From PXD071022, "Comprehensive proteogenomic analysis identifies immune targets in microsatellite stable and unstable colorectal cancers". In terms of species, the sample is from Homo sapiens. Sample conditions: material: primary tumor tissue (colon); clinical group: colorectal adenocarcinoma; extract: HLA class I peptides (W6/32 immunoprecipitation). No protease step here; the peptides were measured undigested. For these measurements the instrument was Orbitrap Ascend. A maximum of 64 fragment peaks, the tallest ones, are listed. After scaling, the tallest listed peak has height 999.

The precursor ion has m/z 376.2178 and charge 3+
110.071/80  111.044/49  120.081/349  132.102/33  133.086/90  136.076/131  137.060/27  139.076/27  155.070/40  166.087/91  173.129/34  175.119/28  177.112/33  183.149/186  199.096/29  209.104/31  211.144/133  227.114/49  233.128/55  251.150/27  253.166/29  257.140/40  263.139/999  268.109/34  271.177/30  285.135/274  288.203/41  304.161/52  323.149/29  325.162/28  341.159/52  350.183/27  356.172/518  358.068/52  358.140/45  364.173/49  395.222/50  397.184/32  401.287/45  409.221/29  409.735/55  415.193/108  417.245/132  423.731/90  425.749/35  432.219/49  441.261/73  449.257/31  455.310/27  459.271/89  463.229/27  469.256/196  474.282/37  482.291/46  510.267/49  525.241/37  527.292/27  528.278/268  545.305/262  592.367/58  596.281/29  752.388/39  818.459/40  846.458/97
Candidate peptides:
1. FHAIIQERL 99%
Modified residues: none; Calculated monoisotopic mass: 1125.6295 Da; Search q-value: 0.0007; Neutral mass: 1125.632 Da; Order taken from the database: F1-H2
Peak identities:
y1	132.10
y2	288.20
y3	417.25
y4	545.31
b2	285.14
b3	356.17
b4	469.26
y2-NH3	271.18
y4-H2O	527.29
y4-NH3	528.28
a2	257.14
a4	441.26
H immonium	110.07
F immonium	120.08